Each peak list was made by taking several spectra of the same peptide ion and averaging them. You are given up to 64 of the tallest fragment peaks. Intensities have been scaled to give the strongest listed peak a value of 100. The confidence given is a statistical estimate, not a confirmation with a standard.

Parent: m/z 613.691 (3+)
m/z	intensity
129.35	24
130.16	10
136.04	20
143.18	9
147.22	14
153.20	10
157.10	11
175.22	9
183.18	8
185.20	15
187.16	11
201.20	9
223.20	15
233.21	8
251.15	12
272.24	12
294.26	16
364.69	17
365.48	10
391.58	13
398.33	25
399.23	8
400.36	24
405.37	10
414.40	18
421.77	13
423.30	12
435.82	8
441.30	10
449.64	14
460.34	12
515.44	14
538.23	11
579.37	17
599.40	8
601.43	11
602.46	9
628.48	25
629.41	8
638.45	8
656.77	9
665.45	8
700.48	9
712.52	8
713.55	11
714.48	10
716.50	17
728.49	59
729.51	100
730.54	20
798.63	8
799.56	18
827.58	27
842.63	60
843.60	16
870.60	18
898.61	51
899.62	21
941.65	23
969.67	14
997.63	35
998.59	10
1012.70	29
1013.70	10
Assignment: GRVFPNGVAVITLDRPK
Probability correct: 99%
Mods: none
Molecular formula: C83H139N25O22
Bonds covered: 11 of 16
Fragment matches:
- y1, 147.22
- y3, 400.36
- y4, 515.44
- y5, 628.48
- y6, 729.51
- y7, 842.63
- y8, 941.65
- y9, 1012.70
- b4, 460.34
- b7, 728.49
- b8, 827.58
- b8^2+, 414.40
- b9, 898.61
- b10, 997.63
- b15^2+, 798.63
- y6-17, 712.52
- b8-18^2+, 405.37
- a7, 700.48
- y5 isotope, 629.41
- y6 isotope, 730.54
- y7 isotope, 843.60
- b9 isotope, 899.62
- b10 isotope, 998.59
- y9 isotope, 1013.70

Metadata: Source species: Zea mays. Peptides were fragmented with HCD. MS2 resolution: low (0.5 m/z tolerance).